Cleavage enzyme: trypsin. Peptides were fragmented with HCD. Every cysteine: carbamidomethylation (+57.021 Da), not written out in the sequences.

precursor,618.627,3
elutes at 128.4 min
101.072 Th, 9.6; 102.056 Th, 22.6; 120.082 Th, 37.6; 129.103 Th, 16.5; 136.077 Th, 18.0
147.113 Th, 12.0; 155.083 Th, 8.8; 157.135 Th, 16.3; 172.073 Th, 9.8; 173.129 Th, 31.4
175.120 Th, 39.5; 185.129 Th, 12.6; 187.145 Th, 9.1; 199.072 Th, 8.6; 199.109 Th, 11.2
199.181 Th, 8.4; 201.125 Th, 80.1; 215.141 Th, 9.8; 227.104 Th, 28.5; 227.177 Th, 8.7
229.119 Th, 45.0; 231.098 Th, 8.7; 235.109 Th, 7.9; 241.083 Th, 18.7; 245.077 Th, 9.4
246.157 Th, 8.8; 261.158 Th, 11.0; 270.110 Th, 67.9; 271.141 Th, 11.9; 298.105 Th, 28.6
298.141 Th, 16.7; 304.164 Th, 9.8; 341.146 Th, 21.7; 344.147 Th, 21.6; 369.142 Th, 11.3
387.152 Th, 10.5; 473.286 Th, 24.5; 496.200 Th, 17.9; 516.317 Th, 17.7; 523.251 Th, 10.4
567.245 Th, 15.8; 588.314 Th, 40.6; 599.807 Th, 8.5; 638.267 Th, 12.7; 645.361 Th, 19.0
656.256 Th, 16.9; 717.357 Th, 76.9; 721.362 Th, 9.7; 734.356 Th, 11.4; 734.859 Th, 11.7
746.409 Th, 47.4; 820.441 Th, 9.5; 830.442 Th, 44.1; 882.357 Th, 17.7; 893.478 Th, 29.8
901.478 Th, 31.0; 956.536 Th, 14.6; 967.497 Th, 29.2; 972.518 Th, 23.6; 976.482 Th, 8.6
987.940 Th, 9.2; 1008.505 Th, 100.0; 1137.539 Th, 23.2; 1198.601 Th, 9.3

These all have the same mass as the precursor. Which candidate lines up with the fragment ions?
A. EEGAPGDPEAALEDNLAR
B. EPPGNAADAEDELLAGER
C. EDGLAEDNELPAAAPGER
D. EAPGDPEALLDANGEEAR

Candidate A. Ion types: b and y; matched: 13 for A, 3 for B, 3 for C and 4 for D.

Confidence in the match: 99%
Interpreted peaks: y1 +R at 175.12 | y2 +A at 246.16 | y4 +NL at 473.29 | y5 +D at 588.31 | y6 +E at 717.36 | y7 +L at 830.44 | y8 +A at 901.48 | y9 +A at 972.52 | y11++ +PE at 599.81 | y14++ +PGD at 734.36 | b4 at 387.15 | b7 +PGD at 656.26 | b9 +PE at 882.36 | b2-H2O at 241.08 | b3-H2O at 298.11 | b4-H2O at 369.14 | a1 at 102.06 | a2 at 231.10 | PGD internal at 270.11 | PEA internal at 298.14 | APGD internal at 341.15 | PGDPEA internal at 567.25 | y14++ isotope at 734.86